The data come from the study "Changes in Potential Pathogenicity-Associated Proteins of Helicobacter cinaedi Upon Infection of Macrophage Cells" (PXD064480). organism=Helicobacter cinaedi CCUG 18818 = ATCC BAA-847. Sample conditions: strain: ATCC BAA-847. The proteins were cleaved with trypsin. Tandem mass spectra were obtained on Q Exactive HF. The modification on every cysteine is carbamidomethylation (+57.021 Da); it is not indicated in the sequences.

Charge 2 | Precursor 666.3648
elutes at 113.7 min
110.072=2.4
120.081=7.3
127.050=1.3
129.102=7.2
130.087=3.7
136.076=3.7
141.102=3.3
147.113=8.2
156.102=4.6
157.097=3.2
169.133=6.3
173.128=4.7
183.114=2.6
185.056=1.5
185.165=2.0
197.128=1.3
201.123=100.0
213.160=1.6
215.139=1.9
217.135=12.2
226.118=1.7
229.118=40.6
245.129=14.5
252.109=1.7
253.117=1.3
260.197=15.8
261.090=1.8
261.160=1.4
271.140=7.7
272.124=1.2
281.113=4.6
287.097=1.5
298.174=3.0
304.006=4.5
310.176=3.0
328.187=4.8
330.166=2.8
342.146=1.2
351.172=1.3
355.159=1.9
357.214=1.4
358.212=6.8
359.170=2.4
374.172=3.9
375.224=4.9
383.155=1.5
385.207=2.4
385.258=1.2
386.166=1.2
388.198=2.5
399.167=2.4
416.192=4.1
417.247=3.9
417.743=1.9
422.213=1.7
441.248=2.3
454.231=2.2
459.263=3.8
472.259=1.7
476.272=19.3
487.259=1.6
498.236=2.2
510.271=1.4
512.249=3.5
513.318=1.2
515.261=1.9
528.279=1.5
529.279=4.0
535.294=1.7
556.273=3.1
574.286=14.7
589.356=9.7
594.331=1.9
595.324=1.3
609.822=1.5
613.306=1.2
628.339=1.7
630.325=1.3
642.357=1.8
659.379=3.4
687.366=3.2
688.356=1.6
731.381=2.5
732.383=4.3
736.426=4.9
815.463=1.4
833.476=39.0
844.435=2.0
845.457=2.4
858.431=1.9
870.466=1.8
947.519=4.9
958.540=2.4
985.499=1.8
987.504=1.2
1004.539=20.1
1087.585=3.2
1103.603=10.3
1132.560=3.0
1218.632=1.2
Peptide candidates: {"DIVGNPFITDLK": "99%"}
Mods: none
Error: +1.3 ppm
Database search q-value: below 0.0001
Residues the ladder does not order: D1-I2
Interpreted peaks:
120.081,F immonium
129.102,y1-H2O
130.087,y1-NH3
147.113,y1
157.097,int VG
185.165,int IV-CO
197.128,int IT-H2O
201.123,a2
213.160,int IV
215.139,int IT
217.135,int PF-CO
229.118,b2
245.129,int PF
260.197,y2
261.160,int FI
271.140,int VGN
310.176,b3-H2O
328.187,b3
330.166,int ITD
357.214,y3-H2O
358.212,int PFI
359.170,int NPF
375.224,y3
385.207,b4
416.192,int GNPF
459.263,int PFIT
472.259,int NPFI
476.272,y4
574.286,int PFITD
589.356,y5
687.366,int PFITDL
736.426,y6
815.463,y7-H2O
833.476,y7
947.519,y8
1004.539,y9
1103.603,y10